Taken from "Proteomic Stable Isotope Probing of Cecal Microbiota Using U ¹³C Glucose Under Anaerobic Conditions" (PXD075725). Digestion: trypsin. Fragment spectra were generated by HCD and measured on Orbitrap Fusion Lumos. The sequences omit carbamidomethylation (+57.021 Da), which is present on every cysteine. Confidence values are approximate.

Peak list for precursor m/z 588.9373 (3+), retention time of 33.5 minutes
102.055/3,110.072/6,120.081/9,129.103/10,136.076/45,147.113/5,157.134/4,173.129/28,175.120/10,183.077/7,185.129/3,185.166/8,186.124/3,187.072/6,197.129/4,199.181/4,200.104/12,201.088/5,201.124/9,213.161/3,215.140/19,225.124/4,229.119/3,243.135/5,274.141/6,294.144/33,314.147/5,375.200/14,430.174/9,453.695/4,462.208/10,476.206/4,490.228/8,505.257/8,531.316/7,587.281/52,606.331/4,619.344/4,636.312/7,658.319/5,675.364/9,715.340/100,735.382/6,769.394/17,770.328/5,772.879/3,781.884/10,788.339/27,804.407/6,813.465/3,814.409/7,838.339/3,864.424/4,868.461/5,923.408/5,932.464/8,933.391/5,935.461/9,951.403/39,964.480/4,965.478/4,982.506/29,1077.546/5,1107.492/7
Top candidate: EYHPFNYVGAPDAER
Estimated probability: 0.99
Formula: C80H109N21O25
Mass error: -0.2 ppm
Explained intensity: 57%
Cleavages seen: 9 of 14
Measured neutral mass: 1763.790 Da
Residues whose order the peaks leave open: E1-H3, P4-N6, A13-E14
Peak labels: a(1) (102.055), immonium H (110.072), immonium F (120.081), immonium Y (136.076), y(1) (175.120), AE-H2O internal (183.077), DA internal (187.072), AE internal (201.088), y(5) 2+ (294.144), y(3) (375.200), b(3) (430.174), b(7) 2+ (476.206), y(4) (490.228), y(5) (587.281), y(6) (658.319), y(7) (715.340), b(6)-H2O (770.328), b(6) (788.339), y(8) (814.409), a(7) (923.408), b(7)-H2O (933.391), b(7) (951.403), b(9) (1107.492)
Probably co-isolated: ELGAEGIGLCR/2 at m/z 587.80, with b(2) (243.135), y(4) (505.257), y(6) (675.364), y(7) (804.407), y(9) (932.464)